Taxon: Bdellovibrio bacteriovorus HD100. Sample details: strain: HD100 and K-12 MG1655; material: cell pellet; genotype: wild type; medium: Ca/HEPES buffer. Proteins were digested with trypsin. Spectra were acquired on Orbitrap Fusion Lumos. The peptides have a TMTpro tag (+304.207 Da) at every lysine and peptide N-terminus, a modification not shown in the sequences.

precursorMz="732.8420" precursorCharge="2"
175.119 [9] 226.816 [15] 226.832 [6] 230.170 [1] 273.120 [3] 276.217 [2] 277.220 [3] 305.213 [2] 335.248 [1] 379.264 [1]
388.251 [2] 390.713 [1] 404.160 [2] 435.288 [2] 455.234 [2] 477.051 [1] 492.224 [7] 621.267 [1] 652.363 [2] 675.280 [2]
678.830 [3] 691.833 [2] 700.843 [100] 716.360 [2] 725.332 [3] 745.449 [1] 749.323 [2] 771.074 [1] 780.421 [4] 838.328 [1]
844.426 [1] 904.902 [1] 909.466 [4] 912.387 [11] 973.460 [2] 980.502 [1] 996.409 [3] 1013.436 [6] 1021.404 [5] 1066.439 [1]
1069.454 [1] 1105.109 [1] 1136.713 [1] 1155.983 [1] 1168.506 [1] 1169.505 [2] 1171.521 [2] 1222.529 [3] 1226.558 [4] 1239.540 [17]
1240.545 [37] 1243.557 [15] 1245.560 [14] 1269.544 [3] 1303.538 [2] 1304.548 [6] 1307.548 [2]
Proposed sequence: M(ox)TYQEAMDR (confidence 0.90)
Formula: C54[13C]7H98N14[15N]2O21S2
Matched intensity: 49%
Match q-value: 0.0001
Organism: Bdellovibrio bacteriovorus
Observed mass: 1463.669 Da
Residues whose order the peaks leave open: A6-D8
Peak annotations:
ion	m/z
y1	175.119
y2-NH3	273.120
cleaved tag	305.213
y3-NH3	404.160
y4	492.224
y5	621.267
b3-CH4SO	652.363
precursor-CH4SO²⁺	700.843
b3	716.360
y6	749.323
b4-CH4SO	780.421
b4	844.426
b5-CH4SO	909.466
y7	912.387
b5	973.460
b6-CH4SO	980.502
y8-NH3	996.409
y8	1013.436